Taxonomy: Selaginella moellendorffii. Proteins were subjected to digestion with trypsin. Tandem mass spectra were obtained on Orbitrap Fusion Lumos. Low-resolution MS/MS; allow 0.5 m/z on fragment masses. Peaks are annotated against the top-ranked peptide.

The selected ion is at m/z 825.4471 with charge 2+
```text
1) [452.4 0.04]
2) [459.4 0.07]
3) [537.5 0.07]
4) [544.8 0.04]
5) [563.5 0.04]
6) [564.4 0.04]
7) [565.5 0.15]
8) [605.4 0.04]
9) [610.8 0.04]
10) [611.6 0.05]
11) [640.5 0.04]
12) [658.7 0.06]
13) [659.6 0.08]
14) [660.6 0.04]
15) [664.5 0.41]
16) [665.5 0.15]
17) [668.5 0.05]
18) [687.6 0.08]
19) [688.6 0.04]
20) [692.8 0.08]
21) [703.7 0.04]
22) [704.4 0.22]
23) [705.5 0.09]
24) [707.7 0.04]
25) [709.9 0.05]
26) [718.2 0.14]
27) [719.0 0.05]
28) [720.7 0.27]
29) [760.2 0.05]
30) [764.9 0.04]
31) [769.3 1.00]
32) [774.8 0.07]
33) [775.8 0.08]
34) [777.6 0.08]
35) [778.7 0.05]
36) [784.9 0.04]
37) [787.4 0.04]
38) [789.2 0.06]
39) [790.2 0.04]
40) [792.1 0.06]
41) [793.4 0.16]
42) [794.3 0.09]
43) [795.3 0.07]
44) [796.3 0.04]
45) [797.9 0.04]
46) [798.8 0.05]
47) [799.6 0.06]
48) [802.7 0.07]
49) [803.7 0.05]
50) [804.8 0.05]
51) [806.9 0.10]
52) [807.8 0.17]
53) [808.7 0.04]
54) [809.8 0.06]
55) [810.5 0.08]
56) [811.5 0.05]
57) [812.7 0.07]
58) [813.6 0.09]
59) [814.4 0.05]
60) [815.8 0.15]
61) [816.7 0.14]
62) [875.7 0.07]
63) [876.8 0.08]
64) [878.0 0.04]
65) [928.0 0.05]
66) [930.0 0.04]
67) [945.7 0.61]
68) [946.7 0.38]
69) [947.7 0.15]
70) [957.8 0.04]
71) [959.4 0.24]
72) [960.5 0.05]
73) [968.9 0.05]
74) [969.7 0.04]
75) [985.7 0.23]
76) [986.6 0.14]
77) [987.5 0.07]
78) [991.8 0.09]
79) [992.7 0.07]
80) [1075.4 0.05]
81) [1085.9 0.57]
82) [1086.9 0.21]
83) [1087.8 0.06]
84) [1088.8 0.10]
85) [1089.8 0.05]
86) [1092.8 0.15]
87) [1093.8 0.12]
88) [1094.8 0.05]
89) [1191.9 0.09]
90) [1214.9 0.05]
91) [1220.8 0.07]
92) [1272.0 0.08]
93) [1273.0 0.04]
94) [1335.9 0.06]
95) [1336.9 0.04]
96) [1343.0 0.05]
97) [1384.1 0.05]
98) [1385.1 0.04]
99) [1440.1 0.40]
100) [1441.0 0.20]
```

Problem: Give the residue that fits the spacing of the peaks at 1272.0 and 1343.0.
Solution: Peak-to-peak difference 71.0; matches alanine (A), residue mass 71.0.

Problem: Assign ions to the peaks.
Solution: 459.4 y4, 537.5 a6, 565.5 b6, 687.6 y6, 688.6 y6 iso1, 720.7 y14^2+, 769.3 y15^2+, 774.8 y7, 875.7 y8, 876.8 b9, 945.7 b10-18, 946.7 b10-18 iso1, 1085.9 y10, 1086.9 y10 iso1, 1191.9 b12, 1214.9 y11, 1272.0 y12, 1273.0 y12 iso1, 1343.0 y13, 1440.1 y14, 1441.0 y14 iso1

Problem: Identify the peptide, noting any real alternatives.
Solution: LPPAGEPITSLDQGVR
Reliability: 99%
Could also be: nothing close

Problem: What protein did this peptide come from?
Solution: Prolyl endopeptidase (SELMODRAFT_173264, D8RPY0), residues 349 to 364 (not unique: other genes encoding it, 1).

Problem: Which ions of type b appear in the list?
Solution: b6, b9 and b12.

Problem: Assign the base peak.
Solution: At m/z 769.3 the ion is y15^2+, which denotes the last 15 residues (PPAGEPITSLDQGVR), charge 2+.

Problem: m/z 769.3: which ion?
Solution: Assignment for m/z 769.3: y15^2+, i.e. the last 15 residues (PPAGEPITSLDQGVR), charge 2+.